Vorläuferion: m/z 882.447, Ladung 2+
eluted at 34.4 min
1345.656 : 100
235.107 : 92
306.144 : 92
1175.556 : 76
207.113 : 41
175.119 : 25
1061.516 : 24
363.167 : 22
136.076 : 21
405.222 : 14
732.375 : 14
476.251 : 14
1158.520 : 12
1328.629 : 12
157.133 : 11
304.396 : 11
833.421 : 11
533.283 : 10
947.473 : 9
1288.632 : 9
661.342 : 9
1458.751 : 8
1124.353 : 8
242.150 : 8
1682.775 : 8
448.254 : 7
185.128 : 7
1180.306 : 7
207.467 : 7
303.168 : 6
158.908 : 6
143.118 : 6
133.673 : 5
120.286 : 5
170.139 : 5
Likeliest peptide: AYAIGINNNTAQQVMR
Confidence in the match: near certain, 99%
Close rivals: none
Modified residues: none; Chemical formula: C74H122N24O24S; Intensity explained: 87%; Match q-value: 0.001; Residues whose order the peaks leave open: A1-Y2
Assignments: y1 (175.119), y3 (405.222), y4 (533.283), y5 (661.342), y6 (732.375), y7 (833.421), y8 (947.473), y9 (1061.516), y10 (1175.556), y11 (1288.632), y12 (1345.656), b2 (235.107), b3 (306.144), b5 (476.251), b14 (1458.751), y10-NH3 (1158.520), y12-NH3 (1328.629), a2 (207.113), a5 (448.254), int AI-CO (157.133), int AI (185.128), int AIG (242.150), immonium Y (136.076)

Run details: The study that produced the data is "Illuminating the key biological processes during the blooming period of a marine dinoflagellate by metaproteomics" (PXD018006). Biological source: Prorocentrum donghaiense. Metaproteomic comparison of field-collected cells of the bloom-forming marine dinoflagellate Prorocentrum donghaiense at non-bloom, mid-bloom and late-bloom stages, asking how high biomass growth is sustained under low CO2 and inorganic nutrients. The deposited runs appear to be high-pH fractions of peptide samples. Proteolysis: trypsin. The spectra come from Q Exactive HF, and fragmentation was by HCD.